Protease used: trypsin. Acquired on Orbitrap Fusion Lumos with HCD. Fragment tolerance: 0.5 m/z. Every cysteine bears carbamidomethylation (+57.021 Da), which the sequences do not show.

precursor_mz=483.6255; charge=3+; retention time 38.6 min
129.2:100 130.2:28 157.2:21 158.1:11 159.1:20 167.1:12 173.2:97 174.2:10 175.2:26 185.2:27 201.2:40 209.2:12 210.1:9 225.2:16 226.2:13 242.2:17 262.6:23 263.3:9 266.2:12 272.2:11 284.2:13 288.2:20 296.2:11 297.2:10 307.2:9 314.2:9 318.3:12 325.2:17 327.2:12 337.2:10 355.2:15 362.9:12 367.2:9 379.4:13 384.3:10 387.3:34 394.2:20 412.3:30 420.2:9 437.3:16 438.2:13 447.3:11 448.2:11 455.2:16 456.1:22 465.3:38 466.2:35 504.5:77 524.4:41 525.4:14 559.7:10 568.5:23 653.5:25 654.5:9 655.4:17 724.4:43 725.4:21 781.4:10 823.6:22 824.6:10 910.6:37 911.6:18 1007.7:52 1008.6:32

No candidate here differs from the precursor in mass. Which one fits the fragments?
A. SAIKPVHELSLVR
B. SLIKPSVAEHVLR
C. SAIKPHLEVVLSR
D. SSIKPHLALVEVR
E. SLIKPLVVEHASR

Candidate B: SLIKPSVAEHVLR.

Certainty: 99%
Labelled peaks: y1+ (175.2); y2+ (288.2); y3+ (387.3); y4+ (524.4); y5+ (653.5); y5++ (327.2); y6+ (724.4); y6++ (362.9); y7+ (823.6); y7++ (412.3); y8+ (910.6); y8++ (456.1); y9+ (1007.7); y9++ (504.5); y10++ (568.5); b2+ (201.2); b3+ (314.2); y1-H2O+ (157.2); a2+ (173.2); y4+ 13C (525.4); y5+ 13C (654.5); y7+ 13C (824.6); y8+ 13C (911.6); y9+ 13C (1008.6)